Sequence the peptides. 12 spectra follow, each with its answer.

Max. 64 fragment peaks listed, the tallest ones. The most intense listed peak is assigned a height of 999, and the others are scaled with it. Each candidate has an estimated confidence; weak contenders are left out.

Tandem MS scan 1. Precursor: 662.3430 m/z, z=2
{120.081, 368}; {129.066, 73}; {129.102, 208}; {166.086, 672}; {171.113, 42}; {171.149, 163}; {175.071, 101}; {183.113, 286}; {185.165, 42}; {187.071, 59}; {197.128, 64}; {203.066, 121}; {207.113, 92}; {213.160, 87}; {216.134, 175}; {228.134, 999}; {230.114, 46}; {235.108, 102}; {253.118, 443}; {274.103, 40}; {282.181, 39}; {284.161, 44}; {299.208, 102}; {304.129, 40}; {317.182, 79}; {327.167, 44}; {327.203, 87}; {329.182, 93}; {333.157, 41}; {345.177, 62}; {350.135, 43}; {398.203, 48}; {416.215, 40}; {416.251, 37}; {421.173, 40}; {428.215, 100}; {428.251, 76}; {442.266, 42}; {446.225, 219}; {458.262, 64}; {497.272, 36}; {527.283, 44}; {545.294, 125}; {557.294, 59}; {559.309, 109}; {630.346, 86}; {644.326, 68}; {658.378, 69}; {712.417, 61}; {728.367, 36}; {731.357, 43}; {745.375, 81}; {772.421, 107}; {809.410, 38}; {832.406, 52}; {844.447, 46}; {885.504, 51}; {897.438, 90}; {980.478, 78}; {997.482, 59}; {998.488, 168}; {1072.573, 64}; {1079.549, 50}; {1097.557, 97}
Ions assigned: 166.086 (y1+ +F); 253.118 (y2+ +S); 809.410 (y7+); 997.482 (y9+ +TS); 129.066 (b2+ +GA); 228.134 (b3+ +V); 327.203 (b4+ +V); 428.251 (b5+ +T); 772.421 (b8+ +SKE); 885.504 (b9+ +I); 235.108 (y2-H2O+); 350.135 (y3-H2O+); 421.173 (y4-H2O+); 497.272 (b6-H2O+); 527.283 (b11-H2O++); 299.208 (a4+); 171.113 (internal AV); 175.071 (internal DS-CO); 187.071 (internal AD); 203.066 (internal DS); 216.134 (internal SK); 274.103 (internal ADS); 317.182 (internal TSK); 327.167 (internal SKE-H2O); 345.177 (internal SKE); 416.251 (internal VTSK); 442.266 (internal KEIA); 446.225 (internal TSKE); 458.262 (internal SKEI); 120.081 (imm(F))
Sequence: GAVVTSKEIADSF, 0.99
Order not fixed by the main ion series: G1-A2, K7-E8, A10-D11

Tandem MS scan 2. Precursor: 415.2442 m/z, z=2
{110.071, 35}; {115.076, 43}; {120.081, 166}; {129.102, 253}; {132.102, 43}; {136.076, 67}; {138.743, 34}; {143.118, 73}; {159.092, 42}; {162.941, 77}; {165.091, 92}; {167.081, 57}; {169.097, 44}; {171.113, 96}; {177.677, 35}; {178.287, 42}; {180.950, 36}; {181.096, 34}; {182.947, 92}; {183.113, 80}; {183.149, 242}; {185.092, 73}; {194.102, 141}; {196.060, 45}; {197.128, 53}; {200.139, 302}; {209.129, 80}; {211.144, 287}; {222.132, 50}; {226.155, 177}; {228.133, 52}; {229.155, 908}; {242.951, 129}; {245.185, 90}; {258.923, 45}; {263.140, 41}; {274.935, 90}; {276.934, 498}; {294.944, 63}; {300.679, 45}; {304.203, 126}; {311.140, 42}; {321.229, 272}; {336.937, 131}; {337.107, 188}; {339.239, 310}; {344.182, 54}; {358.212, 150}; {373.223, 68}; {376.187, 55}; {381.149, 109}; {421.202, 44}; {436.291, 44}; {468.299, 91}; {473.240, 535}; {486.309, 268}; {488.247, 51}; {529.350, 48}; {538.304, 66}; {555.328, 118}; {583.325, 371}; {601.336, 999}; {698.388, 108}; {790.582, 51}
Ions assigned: 132.102 (y1+ +L); 229.155 (y2+ +P); 344.182 (y3+ +D); 226.155 (b2+ +KP); 339.239 (b3+ +L); 486.309 (b4+ +F); 601.336 (b5+ +D); 698.388 (b6+ +P); 211.144 (y2-H2O+); 473.240 (y4-H2O+); 209.129 (b2-NH3+); 321.229 (b3-H2O+); 468.299 (b4-H2O+); 583.325 (b5-H2O+); 358.212 (internal PLF); 376.187 (internal LFD); 120.081 (imm(F))
Sequence: KPLFDPL, 0.99
Order not fixed by the main ion series: K1-P2

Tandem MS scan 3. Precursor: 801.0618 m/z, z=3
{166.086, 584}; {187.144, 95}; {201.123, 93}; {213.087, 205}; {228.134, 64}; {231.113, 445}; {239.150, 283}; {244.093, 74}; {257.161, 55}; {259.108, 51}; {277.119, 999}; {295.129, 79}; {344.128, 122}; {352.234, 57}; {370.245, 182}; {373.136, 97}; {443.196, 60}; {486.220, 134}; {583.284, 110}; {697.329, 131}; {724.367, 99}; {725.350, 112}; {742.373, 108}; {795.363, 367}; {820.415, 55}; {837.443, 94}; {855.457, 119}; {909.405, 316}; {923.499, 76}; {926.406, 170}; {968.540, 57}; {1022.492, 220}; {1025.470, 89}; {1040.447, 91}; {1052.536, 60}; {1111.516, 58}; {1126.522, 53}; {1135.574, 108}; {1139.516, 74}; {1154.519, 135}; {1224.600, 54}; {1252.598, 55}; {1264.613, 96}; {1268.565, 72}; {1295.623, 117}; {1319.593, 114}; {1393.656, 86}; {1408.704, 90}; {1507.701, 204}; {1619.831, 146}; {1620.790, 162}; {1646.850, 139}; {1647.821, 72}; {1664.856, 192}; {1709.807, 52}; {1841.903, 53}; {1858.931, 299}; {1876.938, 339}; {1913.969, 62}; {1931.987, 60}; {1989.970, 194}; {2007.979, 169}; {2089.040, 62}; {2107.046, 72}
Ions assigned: 166.086 (y1+ +F); 295.129 (y2+ +E); 1319.593 (y11+); 257.161 (b2+ +QK); 370.245 (b3+ +I); 742.373 (b6+ +NEE); 855.457 (b7+ +I); 968.540 (b8+ +I); 1664.856 (b14+); 1876.938 (b16+ +PD); 2007.979 (b17+ +M); 2107.046 (b18+ +V); 277.119 (y2-H2O+); 239.150 (b2-H2O+); 352.234 (b3-H2O+); 724.367 (b6-H2O+); 725.350 (b6-NH3+); 837.443 (b7-H2O+); 1646.850 (b14-H2O+); 1647.821 (b14-NH3+); 1858.931 (b16-H2O+); 1989.970 (b17-H2O+); 2089.040 (b18-H2O+); 213.087 (internal PD); 228.134 (internal IN); 244.093 (internal NE); 344.128 (internal PDM); 373.136 (internal NEE); 443.196 (internal PDMV); 486.220 (internal INEE); 583.284 (internal PERAE)
Sequence: QKINEEIINPERAEPDMVEF, 0.99
Order not fixed by the main ion series: Q1-K2, N4-E6, P10-E14, P15-D16

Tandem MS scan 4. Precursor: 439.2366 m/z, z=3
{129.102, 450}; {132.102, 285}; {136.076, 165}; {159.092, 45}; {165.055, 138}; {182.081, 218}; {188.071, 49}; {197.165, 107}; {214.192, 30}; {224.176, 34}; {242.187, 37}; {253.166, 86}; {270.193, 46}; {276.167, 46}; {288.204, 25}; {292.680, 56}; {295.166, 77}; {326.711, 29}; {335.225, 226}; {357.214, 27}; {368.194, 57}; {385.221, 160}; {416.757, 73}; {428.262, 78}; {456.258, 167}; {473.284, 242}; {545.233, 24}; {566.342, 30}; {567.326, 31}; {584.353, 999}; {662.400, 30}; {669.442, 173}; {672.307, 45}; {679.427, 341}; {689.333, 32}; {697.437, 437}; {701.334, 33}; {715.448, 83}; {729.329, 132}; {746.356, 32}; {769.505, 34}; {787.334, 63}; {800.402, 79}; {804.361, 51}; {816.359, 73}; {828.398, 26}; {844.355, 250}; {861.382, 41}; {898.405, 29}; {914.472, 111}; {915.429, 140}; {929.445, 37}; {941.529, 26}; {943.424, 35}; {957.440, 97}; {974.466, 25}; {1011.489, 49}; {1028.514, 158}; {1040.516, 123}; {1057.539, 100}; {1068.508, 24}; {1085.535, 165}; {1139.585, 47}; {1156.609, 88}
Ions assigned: 132.102 (y1+ +L); 242.187 (b2+ +KI); 357.214 (b3+ +D); 914.472 (b8+); 1028.514 (b9+ +N); 1085.535 (b10+ +G); 224.176 (b2-H2O+); 1011.489 (b9-NH3+); 1068.508 (b10-NH3+); 214.192 (a2+); 1057.539 (a10+)
Sequence: KIDGSERQNGVL, 0.90
Order not fixed by the main ion series: K1-I2, G4-Q8

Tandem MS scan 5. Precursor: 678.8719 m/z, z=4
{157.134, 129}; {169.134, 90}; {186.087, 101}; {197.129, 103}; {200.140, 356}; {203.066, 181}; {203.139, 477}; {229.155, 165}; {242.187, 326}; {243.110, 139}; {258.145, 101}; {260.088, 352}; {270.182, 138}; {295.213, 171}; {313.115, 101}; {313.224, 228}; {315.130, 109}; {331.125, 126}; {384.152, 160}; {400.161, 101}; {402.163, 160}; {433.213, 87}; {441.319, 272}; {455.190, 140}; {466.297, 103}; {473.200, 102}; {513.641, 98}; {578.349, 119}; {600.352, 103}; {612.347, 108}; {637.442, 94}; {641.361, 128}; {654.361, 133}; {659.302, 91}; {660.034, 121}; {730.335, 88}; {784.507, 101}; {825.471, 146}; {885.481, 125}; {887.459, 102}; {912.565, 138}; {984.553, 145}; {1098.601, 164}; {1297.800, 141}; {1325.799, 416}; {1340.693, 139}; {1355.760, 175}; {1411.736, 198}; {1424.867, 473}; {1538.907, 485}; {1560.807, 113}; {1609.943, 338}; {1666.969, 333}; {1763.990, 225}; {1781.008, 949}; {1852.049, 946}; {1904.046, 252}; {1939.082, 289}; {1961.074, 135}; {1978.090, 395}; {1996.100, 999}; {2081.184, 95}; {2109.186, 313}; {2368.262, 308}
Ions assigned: 203.139 (y2+ +AL); 200.140 (b2+ +AK); 313.224 (b3+ +L); 441.319 (b4+ +K); 637.442 (b6+ +PV); 784.507 (b7+ +F); 912.565 (b8+ +Q); 578.349 (b10++ +KD); 1325.799 (b12+ +GL); 1424.867 (b13+ +V); 1538.907 (b14+ +N); 513.641 (b14+++); 1609.943 (b15+ +A); 1666.969 (b16+ +G); 1781.008 (b17+ +N); 1852.049 (b18+ +A); 1939.082 (b19+ +S); 1996.100 (b20+ +G); 2109.186 (b21+ +I); 2368.262 (b24+ +SDG); 295.213 (b3-H2O+); 825.471 (b16-NH3++); 1763.990 (b17-NH3+); 1978.090 (b20-H2O+); 1297.800 (a12+); 2081.184 (a21+); 169.134 (internal PV-CO); 186.087 (internal NA); 197.129 (internal PV); 203.066 (internal SD); 242.187 (internal KL); 243.110 (internal NAG); 258.145 (internal SGI); 260.088 (internal SDG); 270.182 (internal GLV); 315.130 (internal DGAA); 331.125 (internal SDGA); 600.352 (internal PVFQK)
Sequence: AKLKPVFQKDGLVNAGNASGISDGAAAL, 0.99
Order not fixed by the main ion series: A1-K2, P5-V6, K9-D10, G11-L12, S22-G24, A27-L28

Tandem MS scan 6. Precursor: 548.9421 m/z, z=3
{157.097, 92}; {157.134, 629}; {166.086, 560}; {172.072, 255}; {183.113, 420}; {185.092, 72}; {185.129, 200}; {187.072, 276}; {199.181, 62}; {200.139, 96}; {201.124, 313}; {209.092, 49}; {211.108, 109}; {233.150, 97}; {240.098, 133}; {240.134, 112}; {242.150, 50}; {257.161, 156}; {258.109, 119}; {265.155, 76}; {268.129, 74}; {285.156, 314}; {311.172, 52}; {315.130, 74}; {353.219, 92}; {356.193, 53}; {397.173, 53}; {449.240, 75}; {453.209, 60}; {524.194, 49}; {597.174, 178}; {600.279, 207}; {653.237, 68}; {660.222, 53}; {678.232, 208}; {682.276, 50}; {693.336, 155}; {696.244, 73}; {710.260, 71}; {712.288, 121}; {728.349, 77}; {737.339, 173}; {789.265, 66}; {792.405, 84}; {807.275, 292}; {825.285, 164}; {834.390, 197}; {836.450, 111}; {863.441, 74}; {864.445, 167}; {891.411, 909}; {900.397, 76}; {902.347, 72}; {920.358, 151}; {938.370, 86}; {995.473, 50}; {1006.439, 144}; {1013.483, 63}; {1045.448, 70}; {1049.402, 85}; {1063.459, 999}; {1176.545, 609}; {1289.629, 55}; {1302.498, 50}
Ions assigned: 453.209 (y3+ +RDY); 600.279 (y4+ +F); 737.339 (y5+ +H); 834.390 (y6+ +P); 891.411 (y7+ +G); 1006.439 (y8+ +D); 1063.459 (y9+ +G); 1176.545 (y10+ +I); 1289.629 (y11+ +I); 185.129 (b2+ +AL); 242.150 (b3+ +G); 356.193 (b4+ +N); 1045.448 (y9-H2O+); 693.336 (y12-H2O++); 157.134 (a2+); 172.072 (internal GN); 285.156 (internal LGN)
Sequence: ALGNIIGDGPHFRDY, 0.99
Order not fixed by the main ion series: A1-L2, R13-Y15

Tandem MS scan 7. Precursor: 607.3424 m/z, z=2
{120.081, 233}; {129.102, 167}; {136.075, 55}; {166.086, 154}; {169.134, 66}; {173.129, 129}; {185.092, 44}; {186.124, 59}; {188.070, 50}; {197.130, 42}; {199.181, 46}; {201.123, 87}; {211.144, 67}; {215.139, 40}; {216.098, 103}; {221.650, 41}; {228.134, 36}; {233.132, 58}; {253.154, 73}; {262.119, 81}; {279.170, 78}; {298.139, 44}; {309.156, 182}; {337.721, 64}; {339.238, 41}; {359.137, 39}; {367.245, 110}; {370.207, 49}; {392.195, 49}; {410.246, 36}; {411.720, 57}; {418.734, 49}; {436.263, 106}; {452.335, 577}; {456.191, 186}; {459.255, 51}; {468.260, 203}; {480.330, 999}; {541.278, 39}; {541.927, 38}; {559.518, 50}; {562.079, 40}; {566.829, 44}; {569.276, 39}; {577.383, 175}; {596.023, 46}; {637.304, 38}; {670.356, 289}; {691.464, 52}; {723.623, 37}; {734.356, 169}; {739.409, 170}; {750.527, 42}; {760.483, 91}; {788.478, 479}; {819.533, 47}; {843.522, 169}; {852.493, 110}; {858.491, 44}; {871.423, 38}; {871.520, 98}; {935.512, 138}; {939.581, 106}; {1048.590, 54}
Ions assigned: 166.086 (y1+ +F); 279.170 (y2+ +L); 637.304 (y5+ +PNM[+15.9949]); 734.356 (y6+ +P); 367.245 (b3+ +RPL); 480.330 (b4+ +I); 577.383 (b5+ +P); 337.721 (b6++ +P); 788.478 (b7+ +N); 935.512 (b8+ +M[+15.9949]); 468.260 (b8++); 1048.590 (b9+ +L); 670.356 (y6-CH4SO+); 871.520 (b8-CH4SO+); 459.255 (b8-H2O++); 452.335 (a4+); 760.483 (a7+); 211.144 (internal PL); 309.156 (internal PPN); 359.137 (internal PNM[+15.9949]); 456.191 (internal PPNM[+15.9949]); 569.276 (internal PPNM[+15.9949]L); 120.081 (imm(F))
Sequence: RPLIPPNM[+15.9949]LF, 0.99
Order not fixed by the main ion series: R1-L3

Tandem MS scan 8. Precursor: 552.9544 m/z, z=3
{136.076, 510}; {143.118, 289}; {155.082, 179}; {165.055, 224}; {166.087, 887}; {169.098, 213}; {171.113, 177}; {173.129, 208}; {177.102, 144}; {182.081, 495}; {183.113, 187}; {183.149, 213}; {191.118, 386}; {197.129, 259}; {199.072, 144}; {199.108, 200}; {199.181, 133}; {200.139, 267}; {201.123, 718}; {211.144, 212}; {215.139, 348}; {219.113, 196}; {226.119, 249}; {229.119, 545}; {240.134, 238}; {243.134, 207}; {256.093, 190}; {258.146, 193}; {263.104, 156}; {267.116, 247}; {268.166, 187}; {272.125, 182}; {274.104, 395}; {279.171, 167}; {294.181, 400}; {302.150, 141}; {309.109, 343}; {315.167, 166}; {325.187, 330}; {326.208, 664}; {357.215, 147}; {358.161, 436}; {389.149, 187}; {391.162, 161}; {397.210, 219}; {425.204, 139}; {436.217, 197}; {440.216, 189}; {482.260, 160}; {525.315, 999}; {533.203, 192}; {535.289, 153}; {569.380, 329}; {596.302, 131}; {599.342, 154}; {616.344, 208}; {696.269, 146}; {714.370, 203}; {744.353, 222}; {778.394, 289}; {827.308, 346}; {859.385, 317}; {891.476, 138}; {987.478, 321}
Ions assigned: 166.087 (y1+ +F); 294.181 (y2+ +K); 482.260 (y4+ +TS); 744.353 (y6+ +FD); 859.385 (y7+ +D); 987.478 (y8+ +K); 200.139 (b2+ +AK); 315.167 (b3+ +D); 183.113 (b2-NH3+)
Sequence: AKDLELKDFDTSKF, 0.99
Order not fixed by the main ion series: A1-K2, L4-L6, F9-D10, T11-S12

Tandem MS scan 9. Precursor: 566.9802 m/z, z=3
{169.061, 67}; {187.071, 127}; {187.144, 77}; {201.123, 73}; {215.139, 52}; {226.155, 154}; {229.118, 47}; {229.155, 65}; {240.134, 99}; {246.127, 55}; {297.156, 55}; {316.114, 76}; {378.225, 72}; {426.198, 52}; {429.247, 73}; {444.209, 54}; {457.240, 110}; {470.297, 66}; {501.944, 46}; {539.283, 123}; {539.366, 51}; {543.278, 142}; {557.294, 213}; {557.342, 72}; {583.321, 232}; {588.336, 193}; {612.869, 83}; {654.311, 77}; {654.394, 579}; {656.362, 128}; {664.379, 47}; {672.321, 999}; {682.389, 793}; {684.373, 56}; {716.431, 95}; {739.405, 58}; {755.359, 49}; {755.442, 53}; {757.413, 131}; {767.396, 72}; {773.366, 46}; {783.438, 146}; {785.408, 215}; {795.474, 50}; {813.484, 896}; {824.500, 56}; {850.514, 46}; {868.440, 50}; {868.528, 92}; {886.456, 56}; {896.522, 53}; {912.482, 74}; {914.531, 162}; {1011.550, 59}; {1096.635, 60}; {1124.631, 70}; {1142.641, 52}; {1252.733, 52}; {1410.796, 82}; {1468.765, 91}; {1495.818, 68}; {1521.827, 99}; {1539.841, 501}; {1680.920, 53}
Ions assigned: 588.336 (y6+); 716.431 (y7+ +K); 813.484 (y8+ +P); 914.531 (y9+ +T); 1142.641 (y11+ +DI); 187.071 (b2+ +[+42.0106]-SG); 316.114 (b3+ +E); 444.209 (b4+ +K); 557.294 (b5+ +I); 672.321 (b6+ +D); 785.408 (b7+ +I); 886.456 (b8+ +T); 1468.765 (b14+); 795.474 (y8-H2O+); 896.522 (y9-H2O+); 1124.631 (y11-H2O+); 169.061 (b2-H2O+); 426.198 (b4-H2O+); 539.283 (b5-H2O+); 654.311 (b6-H2O+); 767.396 (b7-H2O+); 868.440 (b8-H2O+); 757.413 (a7+); 187.144 (internal IT-CO); 201.123 (internal ID-CO); 215.139 (internal IT); 226.155 (internal PK); 229.118 (internal ID); 429.247 (internal KKDG); 470.297 (internal KIDI); 583.321 (internal PKKDGG)
Sequence: [+42.0106]-SGEKIDITPKKDGGVL, 0.99
Order not fixed by the main ion series: S1-G2, K11-G14, V15-L16

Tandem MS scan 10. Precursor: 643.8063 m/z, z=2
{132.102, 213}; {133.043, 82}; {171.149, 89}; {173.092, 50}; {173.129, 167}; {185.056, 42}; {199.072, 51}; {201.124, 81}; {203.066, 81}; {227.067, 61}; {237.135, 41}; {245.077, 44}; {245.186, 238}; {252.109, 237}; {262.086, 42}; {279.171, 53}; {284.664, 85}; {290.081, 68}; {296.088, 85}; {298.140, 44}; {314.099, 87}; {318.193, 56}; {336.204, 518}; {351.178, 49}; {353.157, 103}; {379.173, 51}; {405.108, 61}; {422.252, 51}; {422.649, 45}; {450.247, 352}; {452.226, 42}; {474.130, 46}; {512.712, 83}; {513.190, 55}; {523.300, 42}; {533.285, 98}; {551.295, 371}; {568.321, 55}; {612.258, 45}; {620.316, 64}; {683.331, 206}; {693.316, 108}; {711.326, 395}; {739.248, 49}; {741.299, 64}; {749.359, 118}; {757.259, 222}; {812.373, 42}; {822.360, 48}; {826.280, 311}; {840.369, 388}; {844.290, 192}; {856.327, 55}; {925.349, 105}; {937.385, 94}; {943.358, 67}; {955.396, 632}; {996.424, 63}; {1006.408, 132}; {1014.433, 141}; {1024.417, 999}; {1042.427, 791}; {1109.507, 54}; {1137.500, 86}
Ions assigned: 132.102 (y1+ +L); 245.186 (y2+ +L); 336.204 (b3+ +VVH); 450.247 (b4+ +N); 551.295 (b5+ +T); 711.326 (b6+ +C[+57.0215]); 840.369 (b7+ +E); 955.396 (b8+ +D); 1042.427 (b9+ +S); 318.193 (b3-H2O+); 533.285 (b5-H2O+); 693.316 (b6-H2O+); 822.360 (b7-H2O+); 937.385 (b8-H2O+); 1024.417 (b9-H2O+); 512.712 (b9-H2O++); 1137.500 (b10-H2O+); 171.149 (a2+); 422.252 (a4+); 523.300 (a5+); 683.331 (a6+); 812.373 (a7+); 1014.433 (a9+); 173.129 (internal SL-CO); 185.056 (internal DS-H2O); 201.124 (internal SL); 203.066 (internal DS); 227.067 (internal ED-H2O); 237.135 (internal VH); 245.077 (internal ED); 252.109 (internal HN); 262.086 (internal TC[+57.0215]); 290.081 (internal C[+57.0215]E); 351.178 (internal VHN); 353.157 (internal HNT); 405.108 (internal C[+57.0215]ED); 452.226 (internal VHNT); 513.190 (internal HNTC[+57.0215]); 133.043 (imm(C(cam)))
Sequence: VVHNTC[+57.0215]EDSLL, 0.99
Order not fixed by the main ion series: V1-H3

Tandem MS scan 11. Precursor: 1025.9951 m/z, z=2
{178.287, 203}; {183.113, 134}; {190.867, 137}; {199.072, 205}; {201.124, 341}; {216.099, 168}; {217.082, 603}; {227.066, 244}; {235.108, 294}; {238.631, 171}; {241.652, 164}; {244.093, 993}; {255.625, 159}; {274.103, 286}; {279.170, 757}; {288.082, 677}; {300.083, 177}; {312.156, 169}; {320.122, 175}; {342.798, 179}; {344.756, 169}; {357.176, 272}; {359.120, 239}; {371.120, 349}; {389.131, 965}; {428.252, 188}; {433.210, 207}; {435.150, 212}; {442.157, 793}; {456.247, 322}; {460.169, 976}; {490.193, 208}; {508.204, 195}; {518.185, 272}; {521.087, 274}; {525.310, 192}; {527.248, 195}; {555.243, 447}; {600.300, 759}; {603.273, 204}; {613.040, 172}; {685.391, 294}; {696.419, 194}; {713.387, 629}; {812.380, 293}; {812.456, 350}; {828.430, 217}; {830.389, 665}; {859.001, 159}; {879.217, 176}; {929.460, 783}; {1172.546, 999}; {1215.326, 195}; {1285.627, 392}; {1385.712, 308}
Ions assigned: 279.170 (y2+ +FL); 244.093 (b2+ +DQ); 359.120 (b3+ +D); 460.169 (b4+ +T); 830.389 (b7+ +IKE); 929.460 (b8+ +V); 1172.546 (b11+ +GGE); 1285.627 (b12+ +I); 433.210 (y4-H2O+); 227.066 (b2-NH3+); 442.157 (b4-H2O+); 555.243 (b5-H2O+); 812.380 (b7-H2O+); 216.099 (a2+); 183.113 (internal VT-H2O); 199.072 (internal DT-H2O); 201.124 (internal VT); 217.082 (internal DT); 274.103 (internal TDG); 288.082 (internal DGD); 320.122 (internal GDF); 357.176 (internal GGEI); 389.131 (internal TDGD); 435.150 (internal DGDF)
Sequence: DQDTIKEVGGEIVTDGDFL, 0.90
Order not fixed by the main ion series: D1-Q2, I5-E7, G9-E11, V13-D17, F18-L19

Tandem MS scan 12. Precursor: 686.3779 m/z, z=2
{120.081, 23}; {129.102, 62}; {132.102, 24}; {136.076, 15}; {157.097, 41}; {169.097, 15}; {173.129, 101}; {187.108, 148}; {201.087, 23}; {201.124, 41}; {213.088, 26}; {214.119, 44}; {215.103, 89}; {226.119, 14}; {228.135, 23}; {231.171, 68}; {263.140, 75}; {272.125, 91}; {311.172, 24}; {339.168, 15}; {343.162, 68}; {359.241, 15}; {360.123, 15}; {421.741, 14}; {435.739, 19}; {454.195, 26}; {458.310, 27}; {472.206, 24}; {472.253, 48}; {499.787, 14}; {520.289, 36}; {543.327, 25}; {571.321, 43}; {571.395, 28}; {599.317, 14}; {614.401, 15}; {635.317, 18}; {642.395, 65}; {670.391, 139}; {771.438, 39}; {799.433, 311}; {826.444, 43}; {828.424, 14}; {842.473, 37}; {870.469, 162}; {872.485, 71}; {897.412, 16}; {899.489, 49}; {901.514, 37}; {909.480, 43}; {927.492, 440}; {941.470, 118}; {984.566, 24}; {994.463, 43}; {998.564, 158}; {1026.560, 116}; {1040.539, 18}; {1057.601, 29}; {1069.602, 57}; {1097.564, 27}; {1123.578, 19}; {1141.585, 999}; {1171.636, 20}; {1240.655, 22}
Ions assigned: 132.102 (y1+ +L); 231.171 (y2+ +V); 1171.636 (y11+); 201.124 (b2+ +TV); 472.253 (b4+ +DR); 571.321 (b5+ +V); 670.391 (b6+ +V); 799.433 (b7+ +E); 870.469 (b8+ +A); 435.739 (b8++); 927.492 (b9+ +G); 1026.560 (b10+ +V); 1141.585 (b11+ +D); 1240.655 (b12+ +V); 520.289 (y10-NH3++); 909.480 (b9-H2O+); 1123.578 (b11-H2O+); 173.129 (a2+); 543.327 (a5+); 642.395 (a6+); 771.438 (a7+); 842.473 (a8+); 998.564 (a10+); 129.102 (internal GV-CO); 157.097 (internal GV); 187.108 (internal VD-CO); 201.087 (internal EA); 215.103 (internal VD); 228.135 (internal AGV); 272.125 (internal GVD); 343.162 (internal AGVD)
Sequence: TVDRVVEAGVDVL, 0.99
Order not fixed by the main ion series: T1-V2, D3-R4

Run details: Organism(s): Caenorhabditis elegans. Proteins were proteolysed with chymotrypsin.